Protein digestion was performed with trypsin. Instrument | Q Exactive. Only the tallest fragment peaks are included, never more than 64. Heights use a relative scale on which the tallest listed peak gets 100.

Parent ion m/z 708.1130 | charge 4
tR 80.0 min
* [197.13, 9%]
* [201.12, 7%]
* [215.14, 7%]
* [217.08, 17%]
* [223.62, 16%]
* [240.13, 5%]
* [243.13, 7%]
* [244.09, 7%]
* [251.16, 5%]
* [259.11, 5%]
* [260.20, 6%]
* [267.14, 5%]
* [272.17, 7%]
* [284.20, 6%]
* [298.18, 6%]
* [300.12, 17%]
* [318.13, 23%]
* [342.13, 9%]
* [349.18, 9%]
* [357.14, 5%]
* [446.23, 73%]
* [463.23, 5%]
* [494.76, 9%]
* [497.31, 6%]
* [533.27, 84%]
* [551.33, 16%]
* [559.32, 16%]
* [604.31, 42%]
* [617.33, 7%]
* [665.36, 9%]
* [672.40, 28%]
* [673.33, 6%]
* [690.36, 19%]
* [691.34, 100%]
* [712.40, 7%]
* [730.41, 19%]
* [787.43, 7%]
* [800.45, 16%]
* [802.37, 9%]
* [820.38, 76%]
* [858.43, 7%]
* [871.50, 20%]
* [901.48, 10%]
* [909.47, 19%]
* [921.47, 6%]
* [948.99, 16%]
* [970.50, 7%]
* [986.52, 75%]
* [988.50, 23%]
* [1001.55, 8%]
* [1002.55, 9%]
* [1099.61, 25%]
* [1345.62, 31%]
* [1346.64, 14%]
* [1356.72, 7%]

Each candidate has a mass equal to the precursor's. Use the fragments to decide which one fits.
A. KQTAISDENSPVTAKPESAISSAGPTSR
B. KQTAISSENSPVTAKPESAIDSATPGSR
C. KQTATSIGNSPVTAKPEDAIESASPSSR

KQTATSIGNSPVTAKPEDAIESASPSSR, choice C. b and y ions with a match: 1 for A, 1 for B and 19 for C.

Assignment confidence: near certain
Peak assignments:
* 197.13 = int(PV)
* 201.12 = int(SI)
* 215.14 = int(IE-CO)
* 217.08 = int(ES)
* 223.62 = y(4)++
* 240.13 = b(2)-NH3
* 243.13 = int(IE)
* 259.11 = int(GNS)
* 267.14 = y(5)++
* 298.18 = int(PVT)
* 342.13 = int(PED)
* 349.18 = y(3)
* 446.23 = y(4)
* 494.76 = b(10)++
* 497.31 = int(PVTAK)
* 533.27 = y(5)
* 604.31 = y(6)
* 617.33 = b(6)
* 673.33 = y(7)-H2O
* 691.34 = y(7)
* 712.40 = b(7)-H2O
* 730.41 = b(7)
* 787.43 = b(8)
* 802.37 = y(8)-H2O
* 820.38 = y(8)
* 858.43 = y(26)+++
* 901.48 = b(9)
* 921.47 = y(18)++
* 948.99 = b(19)++
* 970.50 = b(10)-H2O
* 988.50 = b(10)
* 1345.62 = y(13)
* 1356.72 = b(14)